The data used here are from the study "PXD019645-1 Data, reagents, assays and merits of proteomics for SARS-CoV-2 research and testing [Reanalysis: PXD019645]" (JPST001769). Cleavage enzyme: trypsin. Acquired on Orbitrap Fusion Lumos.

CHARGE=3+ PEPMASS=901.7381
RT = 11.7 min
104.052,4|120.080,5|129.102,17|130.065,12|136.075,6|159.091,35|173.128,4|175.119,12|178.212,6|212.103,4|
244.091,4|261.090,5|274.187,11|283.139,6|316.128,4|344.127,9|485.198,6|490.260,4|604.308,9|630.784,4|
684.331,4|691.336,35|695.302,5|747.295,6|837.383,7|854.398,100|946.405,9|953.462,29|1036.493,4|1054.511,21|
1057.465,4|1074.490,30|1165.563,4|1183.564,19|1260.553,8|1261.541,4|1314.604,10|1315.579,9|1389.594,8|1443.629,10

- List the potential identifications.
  {"KAPNASDFDQWEMETVYSNSEVR": "99%"}

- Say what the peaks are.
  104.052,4 [immonium M]|120.080,5 [immonium F]|129.102,17 [?]|130.065,12 [?]|136.075,6 [immonium Y]|159.091,35 [immonium W]|173.128,4 [?]|175.119,12 [y1]|178.212,6 [?]|212.103,4 [int(PN)]|
244.091,4 [int(DQ)]|261.090,5 [int(EM)]|274.187,11 [y2]|283.139,6 [int(APN)]|316.128,4 [int(WE)]|344.127,9 [?]|485.198,6 [int(PNASD)]|490.260,4 [y4]|604.308,9 [y5]|630.784,4 [b11++]|
684.331,4 [b7]|691.336,35 [y6]|695.302,5 [b12++]|747.295,6 [?]|837.383,7 [y7-NH3]|854.398,100 [y7]|946.405,9 [?]|953.462,29 [y8]|1036.493,4 [y9-H2O]|1054.511,21 [y9]|
1057.465,4 [b10-NH3]|1074.490,30 [b10]|1165.563,4 [y10-H2O]|1183.564,19 [y10]|1260.553,8 [b11]|1261.541,4 [?]|1314.604,10 [y11]|1315.579,9 [?]|1389.594,8 [b12]|1443.629,10 [y12]

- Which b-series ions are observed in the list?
  b7, b10, b11 and b12.

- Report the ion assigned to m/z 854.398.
  The ion y7 accounts for m/z 854.398: the last 7 residues (YSNSEVR), charge 1+.